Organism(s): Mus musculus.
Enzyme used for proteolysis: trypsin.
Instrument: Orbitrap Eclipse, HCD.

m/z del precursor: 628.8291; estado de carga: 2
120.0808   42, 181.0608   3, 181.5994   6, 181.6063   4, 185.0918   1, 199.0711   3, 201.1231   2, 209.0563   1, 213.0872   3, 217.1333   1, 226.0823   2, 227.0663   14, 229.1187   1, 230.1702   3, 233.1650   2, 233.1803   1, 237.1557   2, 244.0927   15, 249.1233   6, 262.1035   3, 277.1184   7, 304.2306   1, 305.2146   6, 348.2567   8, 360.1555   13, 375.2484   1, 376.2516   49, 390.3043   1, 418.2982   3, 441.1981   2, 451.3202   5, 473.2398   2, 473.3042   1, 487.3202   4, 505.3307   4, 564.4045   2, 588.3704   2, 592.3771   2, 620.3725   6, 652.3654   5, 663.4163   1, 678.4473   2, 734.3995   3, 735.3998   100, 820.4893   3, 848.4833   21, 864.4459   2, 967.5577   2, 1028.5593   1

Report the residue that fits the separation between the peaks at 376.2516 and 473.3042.
Gap of 97.0526 observed, consistent with residue mass 97.0528 for proline (P).

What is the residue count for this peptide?
A total of 8 residues.

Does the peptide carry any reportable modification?
Yes, the peptide bears a TMTpro tag on the N-terminus.

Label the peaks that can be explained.
y2 = 262.1035, b1 = 376.2516, b2 = 473.3042, b3 = 620.3725, b4 = 735.3998, b5 = 848.4833, y2-H2O = 244.0927, a1 = 348.2567, a3 = 592.3771, a5 = 820.4893, int DL-CO = 201.1231, int DL = 229.1187, int FE-CO = 249.1233, int FE = 277.1184, int PFD = 360.1555, int PFDL = 473.2398, imm F = 120.0808, tag ion = 305.2146

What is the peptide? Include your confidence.
(tmtpro)-APFDLFEN (0.98)

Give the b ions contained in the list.
b1, b2, b3, b4 and b5.

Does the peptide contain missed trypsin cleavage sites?
No missed sites.

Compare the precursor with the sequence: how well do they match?
Calculation gives m/z 628.8277, hence an error of +2.1 ppm.

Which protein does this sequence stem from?
Heat shock protein HSP 90-alpha (Hsp90aa1, P07901), residues 348 to 355 (shared; other genes: 1).